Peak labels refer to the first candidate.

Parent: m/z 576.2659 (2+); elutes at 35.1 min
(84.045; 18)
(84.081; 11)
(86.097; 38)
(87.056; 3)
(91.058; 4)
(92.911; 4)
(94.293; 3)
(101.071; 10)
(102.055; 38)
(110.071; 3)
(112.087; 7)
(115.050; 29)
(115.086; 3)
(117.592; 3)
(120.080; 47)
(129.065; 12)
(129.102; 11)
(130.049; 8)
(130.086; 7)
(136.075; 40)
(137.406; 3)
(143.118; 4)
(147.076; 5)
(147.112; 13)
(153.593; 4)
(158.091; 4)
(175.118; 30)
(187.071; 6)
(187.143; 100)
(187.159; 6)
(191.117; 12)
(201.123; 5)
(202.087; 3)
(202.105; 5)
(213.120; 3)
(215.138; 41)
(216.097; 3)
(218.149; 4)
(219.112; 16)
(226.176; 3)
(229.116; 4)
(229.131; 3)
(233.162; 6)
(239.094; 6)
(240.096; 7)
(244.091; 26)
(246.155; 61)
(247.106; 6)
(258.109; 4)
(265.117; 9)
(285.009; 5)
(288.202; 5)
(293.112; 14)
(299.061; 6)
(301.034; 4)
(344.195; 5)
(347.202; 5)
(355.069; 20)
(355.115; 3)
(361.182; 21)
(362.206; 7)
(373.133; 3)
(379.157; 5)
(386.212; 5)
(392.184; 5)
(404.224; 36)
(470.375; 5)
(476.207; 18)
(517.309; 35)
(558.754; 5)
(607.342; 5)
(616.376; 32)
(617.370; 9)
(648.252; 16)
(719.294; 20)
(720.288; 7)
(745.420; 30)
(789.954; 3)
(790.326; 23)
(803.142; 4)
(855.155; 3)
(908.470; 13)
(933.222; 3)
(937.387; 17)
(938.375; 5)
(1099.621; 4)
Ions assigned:
mz,ion
86.097,imm L/I
101.071,int AG-CO
112.087,imm R-NH3
120.080,imm F
129.065,int AG
158.091,y1-NH3+
175.118,y1+
187.071,int DA
187.143,a2+
191.117,int FA-CO
215.138,b2+
219.112,int FA
229.131,y2-NH3+
244.091,int AGD
246.155,y2+
344.195,b3-H2O+
361.182,y3+
362.206,b3+
476.207,y4+
648.252,y6+
719.294,y7+
790.326,y8+
937.387,y9+
Ranked matches:
1. TLFAAGDN(+0.98)DAR - 99%
PTMs: deamidation on N8
Formula: C48H74N14O19
Explained intensity: 49%
Backbone bonds with an ion: 8 of 10
Protein: Beta sliding clamp (dnaN, A0A0K2G663)
Measured neutral mass: 1150.517 Da
Residues the ladder does not order: T1-L2, G6-D7

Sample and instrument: Source organism: Nitrospira moscoviensis. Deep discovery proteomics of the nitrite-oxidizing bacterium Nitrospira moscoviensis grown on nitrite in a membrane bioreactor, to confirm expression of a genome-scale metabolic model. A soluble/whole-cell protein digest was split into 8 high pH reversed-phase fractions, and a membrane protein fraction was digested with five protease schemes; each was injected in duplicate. Sample details: run type: fraction series; strain: M-1; genome: NZ_CP011801.1; material: cells; medium: NOB mineral salts medium with nitrite; setting: membrane bioreactor, steady state; extract: soluble protein fraction, high pH reversed-phase fractionated; fraction: high pH fraction 2. Peptides were produced with trypsin as the protease. What were the spectra measured on? Q Exactive.